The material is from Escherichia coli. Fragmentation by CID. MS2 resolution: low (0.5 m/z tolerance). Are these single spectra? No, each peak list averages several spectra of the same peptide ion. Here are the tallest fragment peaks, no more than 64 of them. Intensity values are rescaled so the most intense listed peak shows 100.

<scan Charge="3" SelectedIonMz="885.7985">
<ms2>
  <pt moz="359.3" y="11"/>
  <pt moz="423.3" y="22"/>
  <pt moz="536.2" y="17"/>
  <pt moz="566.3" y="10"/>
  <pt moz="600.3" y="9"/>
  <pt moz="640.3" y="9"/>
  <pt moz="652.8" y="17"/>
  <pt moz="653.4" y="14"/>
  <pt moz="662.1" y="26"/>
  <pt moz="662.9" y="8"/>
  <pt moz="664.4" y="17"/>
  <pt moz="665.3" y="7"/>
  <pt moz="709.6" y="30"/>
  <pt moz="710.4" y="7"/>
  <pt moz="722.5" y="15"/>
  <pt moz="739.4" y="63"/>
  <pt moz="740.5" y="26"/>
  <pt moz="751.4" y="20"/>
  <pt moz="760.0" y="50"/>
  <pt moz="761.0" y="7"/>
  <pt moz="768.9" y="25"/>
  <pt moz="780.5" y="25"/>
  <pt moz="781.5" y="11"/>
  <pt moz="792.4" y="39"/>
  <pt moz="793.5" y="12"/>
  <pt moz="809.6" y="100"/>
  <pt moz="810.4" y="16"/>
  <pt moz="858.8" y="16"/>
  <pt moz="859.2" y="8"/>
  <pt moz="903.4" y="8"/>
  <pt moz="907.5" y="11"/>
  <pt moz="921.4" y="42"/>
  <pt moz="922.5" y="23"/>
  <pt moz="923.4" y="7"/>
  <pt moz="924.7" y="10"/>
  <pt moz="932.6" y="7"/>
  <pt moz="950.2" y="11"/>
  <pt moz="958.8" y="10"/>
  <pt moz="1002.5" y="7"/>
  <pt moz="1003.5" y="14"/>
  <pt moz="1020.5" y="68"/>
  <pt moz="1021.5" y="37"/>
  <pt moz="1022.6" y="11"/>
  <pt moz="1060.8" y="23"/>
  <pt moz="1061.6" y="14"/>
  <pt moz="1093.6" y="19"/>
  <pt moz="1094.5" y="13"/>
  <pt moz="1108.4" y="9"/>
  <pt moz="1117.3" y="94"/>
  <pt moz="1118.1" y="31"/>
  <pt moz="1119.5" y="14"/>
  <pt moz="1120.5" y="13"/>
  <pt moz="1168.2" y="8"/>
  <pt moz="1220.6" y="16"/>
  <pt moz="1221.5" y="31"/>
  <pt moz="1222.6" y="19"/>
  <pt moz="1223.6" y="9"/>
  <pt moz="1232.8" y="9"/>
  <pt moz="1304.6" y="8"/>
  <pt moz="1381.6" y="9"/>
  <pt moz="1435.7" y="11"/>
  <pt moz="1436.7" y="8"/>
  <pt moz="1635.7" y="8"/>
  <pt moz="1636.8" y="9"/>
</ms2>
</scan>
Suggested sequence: VPLSNDIPAWQTLTVVEQQLTM(ox)R [98%]
Modified residues: oxidation on M22
Explained intensity: 76%
Protein: Ribonucleoside-diphosphate reductase 2 subunit beta (nrdF, P37146)
Order not shown by the fragments: V1-I7, P8-A9, T21-R23
Fragment assignments:
ion	m/z
b15-H2O 2+	809.6
b20 2+	1117.3
y8	1020.5
b7	739.4
b14-H2O 2+	760.0
y7	921.4
y6	792.4
y8 isotope	1021.5
b11	1221.5
b13-H2O 2+ or y12-NH3 2+	709.6
b12 2+	662.1
b7 isotope	740.5
b14 2+	768.9
y7 isotope	922.5
b19 2+	1060.8
y3	423.3
b10	1093.6
b11 isotope	1222.6
y5	664.4
y4	536.2
b12-H2O 2+	652.8
y10	1220.6
y8-NH3	1003.5
y9	1119.5
b10 isotope	1094.5
y6 isotope	793.5
b13	1435.7
b9	907.5
y16-H2O 2+	950.2
y16 2+	958.8
b15 isotope	1636.8
b16-H2O 2+	859.2
b12-H2O	1304.6
b13 isotope	1436.7
y7-H2O	903.4
b15	1635.7
y5 isotope	665.3
y8-H2O	1002.5
b17 2+	932.6